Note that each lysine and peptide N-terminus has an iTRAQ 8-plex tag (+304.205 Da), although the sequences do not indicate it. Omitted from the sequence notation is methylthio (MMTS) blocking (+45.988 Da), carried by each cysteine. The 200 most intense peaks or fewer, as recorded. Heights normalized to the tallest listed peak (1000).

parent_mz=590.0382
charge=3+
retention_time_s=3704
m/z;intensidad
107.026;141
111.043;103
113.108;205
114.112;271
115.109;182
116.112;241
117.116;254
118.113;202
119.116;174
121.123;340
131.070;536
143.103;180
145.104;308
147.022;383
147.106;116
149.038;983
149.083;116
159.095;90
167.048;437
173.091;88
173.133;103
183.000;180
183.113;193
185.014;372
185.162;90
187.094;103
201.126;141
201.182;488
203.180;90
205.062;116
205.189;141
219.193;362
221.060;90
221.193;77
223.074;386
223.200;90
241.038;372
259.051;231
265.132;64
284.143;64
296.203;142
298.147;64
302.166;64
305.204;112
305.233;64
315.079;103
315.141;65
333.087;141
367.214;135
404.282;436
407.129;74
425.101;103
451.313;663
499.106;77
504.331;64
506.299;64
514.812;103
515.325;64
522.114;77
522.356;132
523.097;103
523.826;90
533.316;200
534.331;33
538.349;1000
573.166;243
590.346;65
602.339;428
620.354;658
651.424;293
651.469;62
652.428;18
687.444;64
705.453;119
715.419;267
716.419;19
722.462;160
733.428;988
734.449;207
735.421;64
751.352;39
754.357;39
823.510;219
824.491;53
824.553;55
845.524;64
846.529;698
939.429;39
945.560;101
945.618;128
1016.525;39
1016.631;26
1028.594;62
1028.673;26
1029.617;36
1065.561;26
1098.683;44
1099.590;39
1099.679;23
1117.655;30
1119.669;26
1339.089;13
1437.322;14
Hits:
1. VESLLVTAISK (99%)
Monoisotopic mass: 1767.0967 Da | Mass error: -2.2 ppm | Bonds covered: 10 of 10 | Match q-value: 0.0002 | Species: Homo sapiens | Order taken from the database: none
Matched peaks: 451.313 y1 | 538.349 y2 | 651.424 y3 | 722.462 y4 | 823.510 y5 | 404.282 b1 | 533.316 b2 | 620.354 b3 | 733.428 b4 | 846.529 b5 | 1117.655 b8 | 705.453 y4-NH3 | 602.339 b3-H2O | 715.419 b4-H2O | 113.108 tag reporter | 114.112 tag reporter | 115.109 tag reporter | 116.112 tag reporter | 117.116 tag reporter | 118.113 tag reporter | 119.116 tag reporter | 121.123 tag reporter | 652.428 y3 isotope | 716.419 b4-H2O isotope

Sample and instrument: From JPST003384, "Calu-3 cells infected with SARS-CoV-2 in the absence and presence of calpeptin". The specimen is from Homo sapiens. Experimental condition: strain: Calu-3; material: cells. Proteolysis: trypsin. Analysis was carried out on TripleTOF 5600.